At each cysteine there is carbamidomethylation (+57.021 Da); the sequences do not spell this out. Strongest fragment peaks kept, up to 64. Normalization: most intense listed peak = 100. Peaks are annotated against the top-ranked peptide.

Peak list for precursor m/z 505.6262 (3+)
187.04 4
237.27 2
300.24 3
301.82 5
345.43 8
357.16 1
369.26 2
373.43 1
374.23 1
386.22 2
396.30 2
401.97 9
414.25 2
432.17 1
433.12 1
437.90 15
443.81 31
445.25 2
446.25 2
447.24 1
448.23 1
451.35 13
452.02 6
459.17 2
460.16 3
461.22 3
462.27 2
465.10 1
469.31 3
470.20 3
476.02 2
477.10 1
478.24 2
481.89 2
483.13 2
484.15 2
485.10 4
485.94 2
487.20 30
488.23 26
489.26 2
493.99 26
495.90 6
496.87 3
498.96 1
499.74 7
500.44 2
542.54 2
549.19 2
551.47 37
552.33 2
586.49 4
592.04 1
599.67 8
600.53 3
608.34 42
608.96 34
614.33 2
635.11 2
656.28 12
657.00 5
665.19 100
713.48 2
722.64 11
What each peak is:
y6^2	345.43
y7^2	401.97
y8^2	451.35
y10^2	551.47
y11^2	608.34
y12^2	665.19
y12^3	443.81
y13^2	722.64
b2	187.04
b3	300.24
b5-H2O	483.13
y11-H2O^2 or y11-NH3^2	599.67
y12-H2O^2 or y12-NH3^2	656.28
Best candidate: ADINSLVLSGRLTR [0.99]
Modifications: none | Theoretical neutral mass: 1513.8576 Da | Share of listed intensity explained: 54% | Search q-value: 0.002 | Source protein: Single-stranded DNA-binding protein (ssb, O51141) | Species: Borreliella burgdorferi | Precursor neutral mass: 1513.857 Da | Stretches of unproven order: S5-L6, S9-R14

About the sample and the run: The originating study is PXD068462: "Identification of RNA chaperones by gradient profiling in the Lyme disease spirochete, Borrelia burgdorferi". The sample is from Borreliella burgdorferi. Experimental condition: run type: fraction series; strain: B31-5A4; material: cell lysate; medium: BSK-II medium; extract: glycerol gradient 10-40% fraction; fraction: fraction 3. The sample was digested using trypsin. Instrument and fragmentation method: LTQ Orbitrap Velos, CID. Fragments were measured at unit resolution, so match them within 0.5 m/z.